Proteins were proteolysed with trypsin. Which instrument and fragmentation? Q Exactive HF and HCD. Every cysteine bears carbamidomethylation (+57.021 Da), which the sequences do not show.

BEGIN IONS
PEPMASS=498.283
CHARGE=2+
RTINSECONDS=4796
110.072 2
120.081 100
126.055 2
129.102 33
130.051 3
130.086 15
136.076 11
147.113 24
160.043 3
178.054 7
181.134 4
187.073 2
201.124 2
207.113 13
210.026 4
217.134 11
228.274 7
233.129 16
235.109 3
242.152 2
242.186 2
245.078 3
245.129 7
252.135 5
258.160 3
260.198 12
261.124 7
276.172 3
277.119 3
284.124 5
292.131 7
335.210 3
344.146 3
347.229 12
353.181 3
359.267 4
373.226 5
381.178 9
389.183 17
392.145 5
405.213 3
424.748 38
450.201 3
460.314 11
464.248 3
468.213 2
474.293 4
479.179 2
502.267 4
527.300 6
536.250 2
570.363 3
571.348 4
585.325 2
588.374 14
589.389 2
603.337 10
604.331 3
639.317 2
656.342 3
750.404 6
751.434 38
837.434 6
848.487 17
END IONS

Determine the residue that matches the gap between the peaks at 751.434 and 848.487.
A difference of 97.053 is observed; it matches proline (P), residue mass 97.053.

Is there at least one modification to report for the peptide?
No modifications to list.

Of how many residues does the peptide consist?
Peptide length = 8 residues.

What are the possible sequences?
FPYQISLK
Assignment confidence: 99%

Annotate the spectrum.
[(147.113, "y1"), (260.198, "y2"), (347.229, "y3"), (460.314, "y4"), (588.374, "y5"), (751.434, "y6"), (848.487, "y7"), (424.748, "y7++"), (245.129, "b2"), (536.250, "b4"), (129.102, "y1-H2O"), (130.086, "y1-NH3"), (242.186, "y2-H2O"), (570.363, "y5-H2O"), (571.348, "y5-NH3"), (217.134, "a2"), (201.124, "int(IS)"), (233.129, "int(PY-CO)"), (242.152, "int(QI)"), (261.124, "int(PY)"), (292.131, "int(YQ)"), (389.183, "int(PYQ)"), (405.213, "int(YQI)"), (502.267, "int(PYQI)"), (120.081, "Imm-F"), (136.076, "Imm-Y")]
Probably mixed in: KFPPGESFEDVLK/3 at m/z 498.26, with b2 276.172, y3 359.267, b3 373.226, y4 474.293, b5 527.300, y5 603.337, b6 656.342, y6 750.404, y7 837.434